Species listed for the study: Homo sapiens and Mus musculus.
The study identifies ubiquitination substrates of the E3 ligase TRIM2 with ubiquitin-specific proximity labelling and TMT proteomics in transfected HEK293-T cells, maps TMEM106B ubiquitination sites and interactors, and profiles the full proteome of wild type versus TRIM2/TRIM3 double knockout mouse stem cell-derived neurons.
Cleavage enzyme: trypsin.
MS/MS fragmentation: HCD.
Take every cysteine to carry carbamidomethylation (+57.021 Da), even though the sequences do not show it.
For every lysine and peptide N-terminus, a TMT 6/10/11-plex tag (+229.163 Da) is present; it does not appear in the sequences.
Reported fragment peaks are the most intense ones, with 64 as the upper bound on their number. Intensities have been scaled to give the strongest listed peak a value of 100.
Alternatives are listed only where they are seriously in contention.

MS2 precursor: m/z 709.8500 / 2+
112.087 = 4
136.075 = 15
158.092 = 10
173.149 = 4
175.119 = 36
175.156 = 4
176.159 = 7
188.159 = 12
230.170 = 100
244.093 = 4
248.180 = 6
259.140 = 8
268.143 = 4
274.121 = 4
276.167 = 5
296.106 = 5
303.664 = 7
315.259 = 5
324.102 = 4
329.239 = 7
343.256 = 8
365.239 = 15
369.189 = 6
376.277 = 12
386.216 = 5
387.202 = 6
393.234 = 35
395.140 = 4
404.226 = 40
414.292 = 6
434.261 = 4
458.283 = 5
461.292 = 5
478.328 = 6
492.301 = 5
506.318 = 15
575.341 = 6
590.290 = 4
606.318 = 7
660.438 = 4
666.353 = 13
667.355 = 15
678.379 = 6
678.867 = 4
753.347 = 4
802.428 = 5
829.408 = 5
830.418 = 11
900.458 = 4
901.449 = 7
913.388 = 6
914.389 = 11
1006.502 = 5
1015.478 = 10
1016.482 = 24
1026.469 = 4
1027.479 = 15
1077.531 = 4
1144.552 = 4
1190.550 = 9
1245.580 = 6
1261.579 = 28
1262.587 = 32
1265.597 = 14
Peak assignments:
y1 +R: 175.119
y2 +T: 276.167
y3 +Q: 404.226
y5 +AD: 590.290
y6 +Y: 753.347
y7 +C: 913.388
y8 +I: 1026.469
b1 +Y: 393.234
b2 +I: 506.318
b3 +C: 666.353
b4 +Y: 829.408
b5 +A: 900.458
b6 +D: 1015.478
y1-NH3: 158.092
y2-NH3: 259.140
y3-H2O: 386.216
y3-NH3: 387.202
a1: 365.239
a2: 478.328
internal CYA: 395.140
imm R-NH3: 112.087
imm Y: 136.075
cleaved tag: 230.170
Best candidate: YICYADQTR
Est. probability: 99%
Modifications: only the fixed ones
Monoisotopic mass: 1417.6863 Da
Precursor mass error: -0.6 ppm
Matched intensity: 51%
Bond coverage: 8 of 8
Order not fixed by the main ion series: none